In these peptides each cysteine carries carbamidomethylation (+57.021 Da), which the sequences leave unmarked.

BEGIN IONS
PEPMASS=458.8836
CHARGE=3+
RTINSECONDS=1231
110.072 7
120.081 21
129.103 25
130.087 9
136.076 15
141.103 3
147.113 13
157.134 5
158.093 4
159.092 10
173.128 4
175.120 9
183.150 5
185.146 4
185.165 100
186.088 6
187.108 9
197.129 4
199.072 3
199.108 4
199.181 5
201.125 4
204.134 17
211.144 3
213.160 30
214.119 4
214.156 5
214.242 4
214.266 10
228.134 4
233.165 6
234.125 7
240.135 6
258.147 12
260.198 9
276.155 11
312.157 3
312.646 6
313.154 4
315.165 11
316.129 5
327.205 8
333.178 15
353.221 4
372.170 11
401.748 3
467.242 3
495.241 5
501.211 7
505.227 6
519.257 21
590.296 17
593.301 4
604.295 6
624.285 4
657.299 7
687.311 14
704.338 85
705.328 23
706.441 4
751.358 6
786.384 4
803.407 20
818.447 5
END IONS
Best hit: PM(ox)LHEFVNDEK - 80%; P(ox)MLHEFVNDEK - 5%
Positional isomers that this scan does not fully resolve.
Source protein: Sucrase-isomaltase, intestinal (si, A0AC58HWA7)
Protein positions: 1593-1603
Taxon: Danio rerio
Precursor neutral mass: 1373.629 Da
Explained peaks under the best match: 147.113 y1+; 276.155 y2+; 505.227 y4+; 604.295 y5+; 751.358 y6+; 495.241 b4+; 624.285 b5+; 312.646 b5++; 129.103 y1-H2O+; 130.087 y1-NH3+; 258.147 y2-H2O+; 467.242 a4+; 110.072 imm H; 120.081 imm F

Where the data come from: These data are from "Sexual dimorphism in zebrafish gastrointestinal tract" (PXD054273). The sample under study is from Danio rerio. Sample conditions: material: gastrointestinal tract. Digestion protease: trypsin. Instrument: Q Exactive HF, HCD.